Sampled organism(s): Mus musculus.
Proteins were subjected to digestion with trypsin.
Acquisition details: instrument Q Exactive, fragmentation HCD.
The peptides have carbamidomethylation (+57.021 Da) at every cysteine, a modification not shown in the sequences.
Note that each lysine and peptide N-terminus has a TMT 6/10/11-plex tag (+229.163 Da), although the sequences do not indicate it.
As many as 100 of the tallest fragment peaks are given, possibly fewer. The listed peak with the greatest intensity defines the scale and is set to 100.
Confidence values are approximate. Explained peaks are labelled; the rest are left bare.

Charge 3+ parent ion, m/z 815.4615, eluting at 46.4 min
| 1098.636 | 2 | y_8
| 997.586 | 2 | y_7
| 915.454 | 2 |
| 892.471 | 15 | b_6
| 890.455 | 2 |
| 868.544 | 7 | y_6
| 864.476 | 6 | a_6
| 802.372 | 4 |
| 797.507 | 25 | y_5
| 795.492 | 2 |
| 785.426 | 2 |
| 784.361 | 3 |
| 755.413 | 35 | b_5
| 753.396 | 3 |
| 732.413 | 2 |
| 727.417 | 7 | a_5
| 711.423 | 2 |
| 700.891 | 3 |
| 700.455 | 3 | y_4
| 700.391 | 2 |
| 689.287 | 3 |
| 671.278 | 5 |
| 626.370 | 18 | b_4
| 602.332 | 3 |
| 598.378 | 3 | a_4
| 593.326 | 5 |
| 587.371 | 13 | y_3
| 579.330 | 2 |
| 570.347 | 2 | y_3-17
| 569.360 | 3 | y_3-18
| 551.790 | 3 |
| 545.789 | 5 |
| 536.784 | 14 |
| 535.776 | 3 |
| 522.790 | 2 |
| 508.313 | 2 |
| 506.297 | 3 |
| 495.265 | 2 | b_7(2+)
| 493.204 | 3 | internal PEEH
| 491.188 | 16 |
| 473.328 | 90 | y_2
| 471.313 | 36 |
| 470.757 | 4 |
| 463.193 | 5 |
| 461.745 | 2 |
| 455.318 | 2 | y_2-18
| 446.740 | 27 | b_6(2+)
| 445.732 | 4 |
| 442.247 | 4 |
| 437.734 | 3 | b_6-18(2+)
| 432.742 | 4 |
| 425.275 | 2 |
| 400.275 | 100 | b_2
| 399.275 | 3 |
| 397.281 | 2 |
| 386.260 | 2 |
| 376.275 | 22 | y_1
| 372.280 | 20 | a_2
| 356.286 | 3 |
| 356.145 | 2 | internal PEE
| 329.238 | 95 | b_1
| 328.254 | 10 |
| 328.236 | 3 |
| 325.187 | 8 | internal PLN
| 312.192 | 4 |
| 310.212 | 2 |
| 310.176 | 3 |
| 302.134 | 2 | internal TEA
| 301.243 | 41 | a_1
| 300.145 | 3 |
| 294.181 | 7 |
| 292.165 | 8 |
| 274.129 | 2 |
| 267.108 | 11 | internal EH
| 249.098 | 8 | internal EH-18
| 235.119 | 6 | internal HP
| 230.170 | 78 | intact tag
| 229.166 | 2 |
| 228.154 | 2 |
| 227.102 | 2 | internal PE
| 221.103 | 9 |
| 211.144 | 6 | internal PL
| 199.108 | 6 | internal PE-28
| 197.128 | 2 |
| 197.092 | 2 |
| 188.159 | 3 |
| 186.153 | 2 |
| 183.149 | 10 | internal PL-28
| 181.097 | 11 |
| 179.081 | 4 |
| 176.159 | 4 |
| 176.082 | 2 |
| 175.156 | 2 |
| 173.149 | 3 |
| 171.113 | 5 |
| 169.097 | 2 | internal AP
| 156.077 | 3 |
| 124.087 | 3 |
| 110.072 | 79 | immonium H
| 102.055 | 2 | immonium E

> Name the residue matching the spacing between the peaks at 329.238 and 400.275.
The separation is 71.037, consistent with alanine (A) at residue mass 71.037.

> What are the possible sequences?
{"VAPEEHPMLLTEAPLNPK": 0.99}

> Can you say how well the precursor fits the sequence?
Error in ppm: +3.1 (calculated m/z 815.4590).

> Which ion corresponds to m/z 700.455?
The peak at m/z 700.455 comes from y_4, that is, the last 4 residues (LNPK), charge 1+.

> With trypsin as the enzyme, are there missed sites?
Missed cleavages: none.

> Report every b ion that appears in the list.
b1, b2, b4, b5, b6 and b7.